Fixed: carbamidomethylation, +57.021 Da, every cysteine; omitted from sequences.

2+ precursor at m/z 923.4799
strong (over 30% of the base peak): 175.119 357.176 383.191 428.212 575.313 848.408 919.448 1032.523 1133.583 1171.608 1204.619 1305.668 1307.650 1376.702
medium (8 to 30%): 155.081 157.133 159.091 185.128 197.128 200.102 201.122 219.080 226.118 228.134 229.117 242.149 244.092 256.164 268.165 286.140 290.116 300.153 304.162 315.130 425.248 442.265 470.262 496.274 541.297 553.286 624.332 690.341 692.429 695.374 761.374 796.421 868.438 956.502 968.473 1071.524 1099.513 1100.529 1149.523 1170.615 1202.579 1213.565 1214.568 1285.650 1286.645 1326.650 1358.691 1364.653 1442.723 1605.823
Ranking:
  AGIDLATATIASADATVER (confident)
PTMs: none; Elemental formula: C77H132N22O30; Precursor mass error: -1.5 ppm; Matched intensity: 59%; Organism: Ruegeria pomeroyi; Residues whose order the peaks leave open: A1-I3, A15-V17
What each peak is:
mz,ion
919.448,y9+
357.176,b4+
1133.583,y11+
1305.668,y13+
575.313,y5+
1204.619,y12+
175.119,y1+
1032.523,y10+
848.408,y8+
1376.702,y14+
300.153,internal DLA
229.117,internal ID
470.262,b5+
442.265,a5+
796.421,b9-H2O+
286.140,internal GID
541.297,b6+
1358.691,y14-H2O+
624.332,b7-H2O+
304.162,y2+
185.128,internal LA
242.149,b3+
201.122,internal TV
690.341,y6+
761.374,y7+
695.374,b8-H2O+
157.133,internal LA-CO

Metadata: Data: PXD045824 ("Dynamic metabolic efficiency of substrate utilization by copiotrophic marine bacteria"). The study's record names Alteromonas macleodii and Ruegeria pomeroyi DSS-3. The sample: strain: DSS-3; material: cells; medium: acetate. Digest: trypsin. Analysis was carried out on Orbitrap Fusion.